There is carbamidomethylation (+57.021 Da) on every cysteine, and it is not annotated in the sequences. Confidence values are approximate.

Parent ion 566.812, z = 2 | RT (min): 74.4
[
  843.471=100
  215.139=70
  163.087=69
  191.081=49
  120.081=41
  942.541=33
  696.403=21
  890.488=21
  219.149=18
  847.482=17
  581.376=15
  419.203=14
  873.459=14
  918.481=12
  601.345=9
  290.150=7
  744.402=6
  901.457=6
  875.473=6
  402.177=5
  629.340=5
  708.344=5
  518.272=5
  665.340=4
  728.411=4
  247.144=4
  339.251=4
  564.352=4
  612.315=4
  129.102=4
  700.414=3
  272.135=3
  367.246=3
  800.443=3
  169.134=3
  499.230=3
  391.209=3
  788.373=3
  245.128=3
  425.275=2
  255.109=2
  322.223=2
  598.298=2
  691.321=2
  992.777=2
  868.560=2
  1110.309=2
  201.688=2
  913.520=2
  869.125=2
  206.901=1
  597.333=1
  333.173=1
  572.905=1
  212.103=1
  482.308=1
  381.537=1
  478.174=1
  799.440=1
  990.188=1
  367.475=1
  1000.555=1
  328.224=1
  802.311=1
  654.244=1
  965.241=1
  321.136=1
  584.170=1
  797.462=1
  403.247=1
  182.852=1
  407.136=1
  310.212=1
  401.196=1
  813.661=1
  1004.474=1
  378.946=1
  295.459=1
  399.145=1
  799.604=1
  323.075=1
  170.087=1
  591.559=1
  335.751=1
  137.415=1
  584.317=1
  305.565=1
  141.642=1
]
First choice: [Carbamyl]-FVFDRPLPV (confidence 0.99)
Elemental formula: C55H81N13O13
Protein match: Proteasome subunit alpha type-1 (PSMA1, P25786)
Residues: 97-105
Order not shown by the fragments: P8-V9
Matched peaks:
- Imm-F, 120.081
- a1, 163.087
- b1, 191.081
- y2, 215.139
- int(VF-28), 219.149
- int(VF), 247.144
- int(DR), 272.135
- b2, 290.150
- y3-18, 310.212
- y3, 328.224
- int(RPL), 367.246
- b3-18, 419.203
- y4, 425.275
- int(VFDR), 518.272
- y5-17, 564.352
- y5, 581.376
- b5-17, 691.321
- y6, 696.403
- b5, 708.344
- b6-17, 788.373
- y7, 843.471
- a7, 890.488
- b7-17, 901.457
- b7, 918.481
- y8, 942.541

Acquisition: The sample was sourced from Homo sapiens. The sample: clinical group: histologically normal; time: adult; material: monocytes; extract: basic reversed-phase peptide fractionation; method: basic reversed-phase fractionation, LTQ Orbitrap Elite; fraction: 04. Fragmentation technique: HCD.